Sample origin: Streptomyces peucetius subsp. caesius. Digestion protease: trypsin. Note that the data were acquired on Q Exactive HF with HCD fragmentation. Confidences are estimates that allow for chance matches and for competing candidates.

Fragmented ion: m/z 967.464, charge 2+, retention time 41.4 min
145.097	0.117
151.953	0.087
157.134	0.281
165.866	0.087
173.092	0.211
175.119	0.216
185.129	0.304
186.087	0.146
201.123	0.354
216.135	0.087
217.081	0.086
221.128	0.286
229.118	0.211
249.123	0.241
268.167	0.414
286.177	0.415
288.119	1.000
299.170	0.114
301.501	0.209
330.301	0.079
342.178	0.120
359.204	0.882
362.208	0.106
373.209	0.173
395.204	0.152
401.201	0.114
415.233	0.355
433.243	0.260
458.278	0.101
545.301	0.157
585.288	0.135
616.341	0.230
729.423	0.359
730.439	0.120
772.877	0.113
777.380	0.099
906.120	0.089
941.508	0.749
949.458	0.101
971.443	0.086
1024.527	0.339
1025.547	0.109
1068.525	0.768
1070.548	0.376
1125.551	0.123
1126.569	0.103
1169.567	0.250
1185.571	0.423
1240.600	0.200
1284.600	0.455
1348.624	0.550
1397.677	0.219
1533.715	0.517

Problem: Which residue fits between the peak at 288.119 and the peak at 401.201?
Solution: That is a gap of 113.082, so it matches leucine or isoleucine (L/I) (residue mass 113.084).

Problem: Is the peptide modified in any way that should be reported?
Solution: None.

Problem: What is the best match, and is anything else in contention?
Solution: {"TADIGQYDEPDIASVPSR": "99%"}

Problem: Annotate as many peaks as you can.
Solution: b3 at 288.119; y3 at 359.204; y9 at 941.508; y12 at 1348.624; y14 at 1533.715; y11 at 1185.571; y10 at 1070.548; y7 at 729.423; int DI-CO at 201.123; int IA at 185.129; int IA-CO at 157.134; y6 at 616.341; y1 at 175.119; b2 at 173.092; int DI at 229.118; a4 at 373.209; y5 at 545.301; int GQ at 186.087; y3-NH3 at 342.178; a2 at 145.097; b4 at 401.201; int IGQ at 299.170; y4 at 458.278

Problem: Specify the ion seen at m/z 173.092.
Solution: The annotation at m/z 173.092 is b2, which stands for the first 2 residues (TA), charge 1+.